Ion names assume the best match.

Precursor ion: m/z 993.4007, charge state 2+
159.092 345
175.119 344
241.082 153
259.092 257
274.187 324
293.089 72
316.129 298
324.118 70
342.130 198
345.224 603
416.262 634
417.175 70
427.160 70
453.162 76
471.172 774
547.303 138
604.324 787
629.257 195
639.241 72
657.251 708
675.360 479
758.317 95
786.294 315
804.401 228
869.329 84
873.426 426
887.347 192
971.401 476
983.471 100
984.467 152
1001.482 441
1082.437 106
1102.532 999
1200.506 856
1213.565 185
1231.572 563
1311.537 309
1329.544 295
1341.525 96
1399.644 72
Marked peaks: 175.119: y1 +R | 274.187: y2 +V | 345.224: y3 +A | 416.262: y4 +A | 547.303: y5 +M | 604.324: y6 +G | 675.360: y7 +A | 804.401: y8 +E | 971.401: y9 +S[+79.9663] | 1200.506: y11 +TQ | 1329.544: y12 +E | 758.317: y13 2+ +W | 342.130: b3 +[-17.0265]-QTE | 471.172: b4 +E | 657.251: b5 +W | 786.294: b6 +E | 887.347: b7 +T | 873.426: y9-H3PO4 | 1001.482: y10-H3PO4 | 1082.437: y10-NH3 | 1102.532: y11-H3PO4 | 1231.572: y12-H3PO4 | 1311.537: y12-H2O | 324.118: b3-H2O | 453.162: b4-H2O | 639.241: b5-H2O | 869.329: b7-H2O | 1341.525: b12-H3PO4 | 629.257: a5 | 241.082: EE-H2O internal | 259.092: EE internal | 316.129: EW internal | 417.175: WET internal | 159.092: imm W
Putative peptide: [-17.0265]-QTEEWETQS[+79.9663]EAGMAAVR
Conf.: very strong, 98%
Mods: cyclisation to pyroglutamate on the N-terminus and phosphorylation on S9; Elemental formula: C79H121N22O34PS; Calculated monoisotopic mass: 1984.7874 Da; Precursor mass error: -0.3 ppm; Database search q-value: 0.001; Protein: Rootletin-like coiled-coil domain-containing protein (A0A913X998); Measured neutral mass: 1984.787 Da; Order not shown by the fragments: Q1-E3

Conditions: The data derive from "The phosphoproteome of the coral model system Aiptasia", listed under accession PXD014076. The sample was taken from Exaiptasia diaphana. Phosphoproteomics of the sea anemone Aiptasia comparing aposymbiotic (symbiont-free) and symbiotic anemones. Experimental condition: material: whole anemones; extract: TiO2 phosphopeptide enrichment after high pH fractionation. Cleavage enzyme: trypsin. The peak lists were processed by MaxQuant, which moves fragments of known charge to their 1+ m/z.